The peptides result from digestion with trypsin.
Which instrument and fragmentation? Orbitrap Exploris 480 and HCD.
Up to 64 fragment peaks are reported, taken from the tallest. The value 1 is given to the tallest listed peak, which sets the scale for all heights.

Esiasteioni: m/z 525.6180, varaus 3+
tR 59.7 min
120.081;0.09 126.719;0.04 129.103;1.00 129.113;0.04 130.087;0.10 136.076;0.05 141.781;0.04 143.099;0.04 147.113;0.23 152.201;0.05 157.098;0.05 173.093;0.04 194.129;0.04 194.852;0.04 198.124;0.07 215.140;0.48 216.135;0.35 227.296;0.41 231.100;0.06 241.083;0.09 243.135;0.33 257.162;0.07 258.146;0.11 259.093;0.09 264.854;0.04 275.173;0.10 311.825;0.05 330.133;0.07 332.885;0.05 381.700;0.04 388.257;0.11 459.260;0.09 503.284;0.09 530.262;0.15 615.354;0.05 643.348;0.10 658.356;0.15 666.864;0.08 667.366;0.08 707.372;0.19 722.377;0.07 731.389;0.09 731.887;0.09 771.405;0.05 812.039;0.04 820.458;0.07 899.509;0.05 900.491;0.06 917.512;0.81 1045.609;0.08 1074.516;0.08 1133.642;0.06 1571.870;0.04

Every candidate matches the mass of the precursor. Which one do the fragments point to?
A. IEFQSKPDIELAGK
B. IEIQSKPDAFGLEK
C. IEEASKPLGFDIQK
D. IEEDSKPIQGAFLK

C fits best. Matched b and y ion counts: 6 for A, 4 for B, 12 for C and 4 for D.

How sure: 0.99
Peak annotations:
immonium F	120.081
y1-H2O	129.103
y1-NH3	130.087
y1	147.113
internal SK-H2O	198.124
a2	215.140
internal SK	216.135
internal EE-CO	231.100
internal EE-H2O	241.083
b2	243.135
y2-H2O	257.162
y2-NH3	258.146
internal EE	259.093
y2	275.173
internal EEA	330.133
y3	388.257
y8++	459.260
y4	503.284
internal PLGFD	530.262
internal PLGFDI	643.348
y12-NH3++	658.356
y12++	666.864
y12++ iso1	667.366
y6	707.372
y13-H2O++	722.377
y13++	731.389
y13++ iso1	731.887
y7	820.458
y8-H2O	899.509
y8-NH3	900.491
y8	917.512
y9	1045.609